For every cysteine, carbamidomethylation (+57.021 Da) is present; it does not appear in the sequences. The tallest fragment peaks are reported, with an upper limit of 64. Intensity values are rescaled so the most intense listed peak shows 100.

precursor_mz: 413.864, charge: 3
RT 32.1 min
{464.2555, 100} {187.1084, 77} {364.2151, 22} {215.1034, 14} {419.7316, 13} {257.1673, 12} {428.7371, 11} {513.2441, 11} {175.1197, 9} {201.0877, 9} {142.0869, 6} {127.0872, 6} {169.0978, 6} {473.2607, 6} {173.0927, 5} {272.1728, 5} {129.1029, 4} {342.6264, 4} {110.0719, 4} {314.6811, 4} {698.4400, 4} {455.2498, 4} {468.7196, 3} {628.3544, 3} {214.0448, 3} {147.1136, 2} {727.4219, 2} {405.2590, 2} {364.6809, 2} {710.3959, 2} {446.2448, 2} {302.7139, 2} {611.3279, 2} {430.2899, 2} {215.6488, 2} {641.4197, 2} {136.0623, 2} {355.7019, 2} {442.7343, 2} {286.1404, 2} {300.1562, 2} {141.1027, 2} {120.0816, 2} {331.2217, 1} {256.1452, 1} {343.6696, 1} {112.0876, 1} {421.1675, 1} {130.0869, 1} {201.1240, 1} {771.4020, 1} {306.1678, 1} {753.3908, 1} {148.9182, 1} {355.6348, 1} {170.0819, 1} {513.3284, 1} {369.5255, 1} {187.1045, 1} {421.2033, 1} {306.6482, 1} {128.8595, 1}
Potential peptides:
1. DVAEVDT(+79.97)VRR | 0.99
Molecular formula: C47H83N16O21P | Explained intensity: 73% | Backbone bonds with an ion: 5 of 9 | Protein's organism: Homo sapiens | Measured neutral mass: 1238.570 Da
Ion assignments: {"immonium R-NH3": 112.0876, "internal AE-CO": 173.0927, "y1": 175.1197, "a2": 187.1084, "internal AE": 201.0877, "b2": 215.1034, "y3++": 215.6488, "y4-H3PO4++": 257.1673, "b3": 286.1404, "internal VAE": 300.1562, "y5-H3PO4++": 314.6811, "y2": 331.2217, "y6-H3PO4++": 364.2151, "y7-H3PO4++": 428.7371, "y3": 430.2899, "y8-H3PO4++": 464.2555, "y7-H2O++": 468.7196, "y8++": 513.2441, "y4-H3PO4": 513.3284, "y5-H3PO4": 628.3544, "y6-H3PO4": 727.4219}

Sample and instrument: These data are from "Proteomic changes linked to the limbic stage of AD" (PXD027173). The origin of the sample is Homo sapiens. Sample conditions: material: brain tissue, perirhinal cortex; clinical group: Alzheimer's disease (Braak stage III-IV); extract: Fe(III)-IMAC phosphopeptide enrichment. enzyme=trypsin. Instrument: Q Exactive HF; fragmentation: HCD.